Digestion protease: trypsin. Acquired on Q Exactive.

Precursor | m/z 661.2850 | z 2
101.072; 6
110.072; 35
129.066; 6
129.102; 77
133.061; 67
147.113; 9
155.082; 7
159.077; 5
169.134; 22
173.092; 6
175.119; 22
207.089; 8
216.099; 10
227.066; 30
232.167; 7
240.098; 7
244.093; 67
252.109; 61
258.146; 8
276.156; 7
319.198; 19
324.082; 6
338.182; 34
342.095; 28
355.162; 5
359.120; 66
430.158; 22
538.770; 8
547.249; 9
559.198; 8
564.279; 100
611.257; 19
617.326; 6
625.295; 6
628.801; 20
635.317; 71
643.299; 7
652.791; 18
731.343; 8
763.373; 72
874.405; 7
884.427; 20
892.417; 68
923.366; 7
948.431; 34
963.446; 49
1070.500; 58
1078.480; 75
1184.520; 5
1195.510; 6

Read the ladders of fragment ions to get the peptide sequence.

For the precursor at m/z 661.2850 in charge state 2+, the neutral mass is 1320.555 Da.

y ladder from the C-terminus, baseline water + proton = 19.018:
y1 175.119: +156.101 = R
y2 338.182: +163.063 = Y
y4 564.279: +226.097 = possibly E + P (order not shown)
y5 635.317: +71.038 = A
y6 763.373: +128.056 = Q
y7 892.417: +129.044 = E
y8 963.446: +71.029 = A
y9 1078.480: +115.034 = D
Beyond the last y ion, up to the whole peptide (MH+): 243.08 = possibly D + Q, or E + N, or G + W (order not shown)

Take a proton (1.007) as the start and read the b series from the N-terminus:
b2 244.093: +243.086 = possibly D + Q, or E + N, or G + W (order not shown)
b3 359.120: +115.027 = D
b4 430.158: +71.038 = A
b5 559.198: +129.040 = E

Reading, N- to C-terminus: {243.086}DAEQA{226.097}YR (unresolved stretches are given as masses).

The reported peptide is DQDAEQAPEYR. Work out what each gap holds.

- DQ: calculated 243.086, observed 243.086
- PE: calculated 226.095, observed 226.097
The whole peptide comes to 1320.558 Da, against 1320.555 measured.

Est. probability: 0.99
Fragment ions:
- y1, 175.119
- y2, 338.182
- y4, 564.279
- y5, 635.317
- y6, 763.373
- y7, 892.417
- y8, 963.446
- y9, 1078.480
- b2, 244.093
- b3, 359.120
- b4, 430.158
- b5, 559.198
- y4-NH3, 547.249
- y7-H2O, 874.405
- b2-NH3, 227.066
- b3-NH3, 342.095
- a2, 216.099
- immonium Q, 101.072